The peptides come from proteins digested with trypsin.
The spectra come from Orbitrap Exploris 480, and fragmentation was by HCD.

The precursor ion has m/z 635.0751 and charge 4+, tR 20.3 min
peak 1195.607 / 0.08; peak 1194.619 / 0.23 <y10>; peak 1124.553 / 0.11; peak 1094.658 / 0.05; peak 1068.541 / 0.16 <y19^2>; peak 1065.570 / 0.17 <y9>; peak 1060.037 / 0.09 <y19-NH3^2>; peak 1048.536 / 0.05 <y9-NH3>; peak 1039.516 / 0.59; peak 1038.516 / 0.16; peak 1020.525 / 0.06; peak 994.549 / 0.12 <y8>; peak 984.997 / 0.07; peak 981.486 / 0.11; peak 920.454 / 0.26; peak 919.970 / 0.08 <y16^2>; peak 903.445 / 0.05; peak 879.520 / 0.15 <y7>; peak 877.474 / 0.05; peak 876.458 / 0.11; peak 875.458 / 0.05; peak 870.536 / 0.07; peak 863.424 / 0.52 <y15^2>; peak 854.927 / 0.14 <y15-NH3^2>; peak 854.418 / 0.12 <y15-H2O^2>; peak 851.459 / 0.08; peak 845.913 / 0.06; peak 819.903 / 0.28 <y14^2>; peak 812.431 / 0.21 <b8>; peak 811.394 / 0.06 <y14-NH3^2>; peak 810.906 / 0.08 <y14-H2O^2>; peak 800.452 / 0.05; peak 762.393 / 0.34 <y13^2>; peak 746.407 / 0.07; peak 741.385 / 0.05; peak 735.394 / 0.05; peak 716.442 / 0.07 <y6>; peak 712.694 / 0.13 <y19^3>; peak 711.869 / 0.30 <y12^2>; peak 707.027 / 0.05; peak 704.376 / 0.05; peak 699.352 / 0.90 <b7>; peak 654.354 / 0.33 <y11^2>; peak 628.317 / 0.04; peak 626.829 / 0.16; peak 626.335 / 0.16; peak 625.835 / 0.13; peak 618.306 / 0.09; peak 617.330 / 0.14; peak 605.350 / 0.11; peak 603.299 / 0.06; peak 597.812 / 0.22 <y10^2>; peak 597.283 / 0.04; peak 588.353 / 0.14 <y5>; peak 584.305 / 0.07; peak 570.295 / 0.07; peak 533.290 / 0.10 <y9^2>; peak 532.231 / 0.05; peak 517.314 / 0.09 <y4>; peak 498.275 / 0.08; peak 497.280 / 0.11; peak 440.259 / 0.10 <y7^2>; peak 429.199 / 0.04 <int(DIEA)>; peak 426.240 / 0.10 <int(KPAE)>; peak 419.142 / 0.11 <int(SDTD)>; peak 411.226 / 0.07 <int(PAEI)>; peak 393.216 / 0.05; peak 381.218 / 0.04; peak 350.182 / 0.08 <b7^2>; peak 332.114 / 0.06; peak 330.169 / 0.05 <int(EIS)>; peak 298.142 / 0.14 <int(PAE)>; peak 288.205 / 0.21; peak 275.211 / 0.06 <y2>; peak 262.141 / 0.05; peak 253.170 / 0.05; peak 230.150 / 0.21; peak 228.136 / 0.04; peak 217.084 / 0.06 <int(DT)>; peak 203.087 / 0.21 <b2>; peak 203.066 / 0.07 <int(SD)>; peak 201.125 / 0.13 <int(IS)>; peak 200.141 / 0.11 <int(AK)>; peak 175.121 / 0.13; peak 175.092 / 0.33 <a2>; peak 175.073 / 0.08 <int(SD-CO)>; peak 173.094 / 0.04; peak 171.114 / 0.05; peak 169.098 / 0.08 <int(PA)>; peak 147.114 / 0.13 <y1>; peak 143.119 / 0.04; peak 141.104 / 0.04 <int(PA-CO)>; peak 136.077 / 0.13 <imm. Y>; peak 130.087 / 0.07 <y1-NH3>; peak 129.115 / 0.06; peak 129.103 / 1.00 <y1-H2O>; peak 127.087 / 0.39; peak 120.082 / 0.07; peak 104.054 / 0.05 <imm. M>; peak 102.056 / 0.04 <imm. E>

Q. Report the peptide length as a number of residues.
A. Peptide length = 23 residues.

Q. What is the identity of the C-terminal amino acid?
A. K, that is, lysine.

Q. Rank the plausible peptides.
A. AMAKPAEISDTDIEADYKANQKK
How sure: 99%

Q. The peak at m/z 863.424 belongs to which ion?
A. m/z 863.424, ion y15^2, the last 15 residues (SDTDIEADYKANQKK), charge 2+.

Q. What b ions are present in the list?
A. b2, b7 and b8.

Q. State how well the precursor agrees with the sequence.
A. Calculation gives m/z 635.0693, hence an error of +9.2 ppm.